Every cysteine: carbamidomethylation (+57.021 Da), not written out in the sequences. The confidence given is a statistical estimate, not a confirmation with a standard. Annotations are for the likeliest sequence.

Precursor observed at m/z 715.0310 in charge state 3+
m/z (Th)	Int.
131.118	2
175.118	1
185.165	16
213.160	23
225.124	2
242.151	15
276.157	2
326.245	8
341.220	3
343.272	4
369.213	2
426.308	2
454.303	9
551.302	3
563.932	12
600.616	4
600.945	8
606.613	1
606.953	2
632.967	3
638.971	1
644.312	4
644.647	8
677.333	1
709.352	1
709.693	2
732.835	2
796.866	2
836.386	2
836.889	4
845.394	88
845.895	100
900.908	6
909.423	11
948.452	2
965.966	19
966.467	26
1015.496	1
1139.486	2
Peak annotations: y1 (175.118), a2 (185.165), b2 (213.160), internal LQ (242.151), y4^2+ (276.157), b3 (326.245), internal VLQ (341.220), a4 (426.308), b4 (454.303), y4 (551.302), y15^3+ (606.613), y15^3+ isotope (606.953), y16^3+ (644.312), y16^3+ isotope (644.647), y17^3+ (677.333), precursor-NH3^3+ (709.352), precursor-NH3^3+ isotope (709.693), y12^2+ (732.835), y13^2+ (796.866), y14-H2O^2+ (836.386), y14-H2O^2+ isotope (836.889), y14^2+ (845.394), y14^2+ isotope (845.895), y15-NH3^2+ (900.908), y15^2+ (909.423), y16^2+ (965.966), y16^2+ isotope (966.467), y17^2+ (1015.496)
Match: LVLQPQSNMHETVDGYRR 0.90
Modifications: none
Chemical formula: C91H147N29O29S
Calculated mass: 2142.0640 Da
Error: +3.3 ppm
From protein: Exocyst complex component 6 (EXOC6, Q8TAG9)
Location: 316-333
Species: Homo sapiens
Observed mass: 2142.071 Da

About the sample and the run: Organism of origin: Homo sapiens. The protein sample was treated with trypsin for digestion. Frag. method: HCD.